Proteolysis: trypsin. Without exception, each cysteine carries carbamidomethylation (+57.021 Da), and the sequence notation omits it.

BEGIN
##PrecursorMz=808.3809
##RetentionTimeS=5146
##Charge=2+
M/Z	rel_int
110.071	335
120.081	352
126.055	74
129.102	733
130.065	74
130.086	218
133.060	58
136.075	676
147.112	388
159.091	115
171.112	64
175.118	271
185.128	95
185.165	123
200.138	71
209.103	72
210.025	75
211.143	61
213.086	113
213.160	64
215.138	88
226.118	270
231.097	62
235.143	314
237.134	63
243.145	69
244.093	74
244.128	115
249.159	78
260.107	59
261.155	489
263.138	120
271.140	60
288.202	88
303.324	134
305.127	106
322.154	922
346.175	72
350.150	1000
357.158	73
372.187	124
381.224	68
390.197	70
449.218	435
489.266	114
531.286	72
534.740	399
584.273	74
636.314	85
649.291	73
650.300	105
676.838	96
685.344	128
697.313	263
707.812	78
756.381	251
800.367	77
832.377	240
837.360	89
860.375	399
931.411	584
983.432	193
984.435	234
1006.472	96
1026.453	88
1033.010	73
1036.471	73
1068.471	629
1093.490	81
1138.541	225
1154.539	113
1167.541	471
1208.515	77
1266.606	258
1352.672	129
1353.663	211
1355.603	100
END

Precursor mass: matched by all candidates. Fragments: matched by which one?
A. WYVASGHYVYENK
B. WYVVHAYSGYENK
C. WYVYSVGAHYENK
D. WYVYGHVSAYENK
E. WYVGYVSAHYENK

B, which is WYVVHAYSGYENK. Match counts for b and y ions: 9 for A, 17 for B, 9 for C, 9 for D and 9 for E.

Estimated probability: 0.99
Explained peaks: b2 350.150; a2 322.154; y1-H2O 129.102; imm(Y) 136.075; y9 1068.471; y8 931.411; y2 261.155; y10 1167.541; b3 449.218; y9^2+ 534.740; y7 860.375; y1 147.112; imm(H) 110.071; int YV-CO 235.143; y6 697.313; y11 1266.606; b6 756.381; y1-NH3 130.086; b5 685.344; y3-H2O 372.187; int YV 263.138; y2-NH3 244.128; imm(W) 159.091; b11 1355.603; b8 1006.472; y10^2+ 584.273; int EN 244.093; int HA 209.103; y3 390.197; y2-H2O 243.145; int VH 237.134